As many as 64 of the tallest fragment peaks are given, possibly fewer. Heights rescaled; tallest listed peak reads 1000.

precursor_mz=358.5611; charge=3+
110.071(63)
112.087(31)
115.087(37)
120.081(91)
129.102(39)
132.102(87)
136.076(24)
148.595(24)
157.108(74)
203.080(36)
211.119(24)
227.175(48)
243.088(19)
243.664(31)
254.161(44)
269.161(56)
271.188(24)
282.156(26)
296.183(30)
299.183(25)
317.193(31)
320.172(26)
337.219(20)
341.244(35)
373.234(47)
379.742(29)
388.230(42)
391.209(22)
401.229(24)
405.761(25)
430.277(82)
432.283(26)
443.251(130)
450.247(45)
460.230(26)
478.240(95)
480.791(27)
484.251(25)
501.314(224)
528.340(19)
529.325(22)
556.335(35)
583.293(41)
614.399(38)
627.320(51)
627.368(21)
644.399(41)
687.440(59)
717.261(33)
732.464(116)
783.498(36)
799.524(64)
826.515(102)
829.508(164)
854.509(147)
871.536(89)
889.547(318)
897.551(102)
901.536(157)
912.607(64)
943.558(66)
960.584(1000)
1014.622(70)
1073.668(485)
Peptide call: RRFLAARAL - 0.99
Molecular formula: C48H84N18O10
Calculated monoisotopic mass: 1072.6618 Da
Explained intensity: 33%
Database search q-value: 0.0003
Precursor neutral mass: 1072.661 Da
Annotation: imm R-17 112.087, imm F 120.081, y1 132.102, b2-17(2+) 148.595, b2(2+) 157.108, b2-17 296.183, internal AAR 299.183, y4 430.277, a3 432.283, b3-17 443.251, y5 501.314, b4-17 556.335, y6 614.399, b5-17 627.368, b5 644.399, b7-17 854.509, b7 871.536, precursor 1073.668

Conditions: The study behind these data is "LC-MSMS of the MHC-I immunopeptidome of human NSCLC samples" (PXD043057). Source organism: Homo sapiens. The sample: material: lung tumor tissue; clinical group: non-small cell lung carcinoma; extract: MHC class I immunoprecipitation (W6/32), eluted peptides. The peptides were measured without protease digestion. Instrument for these spectra: orbitrap.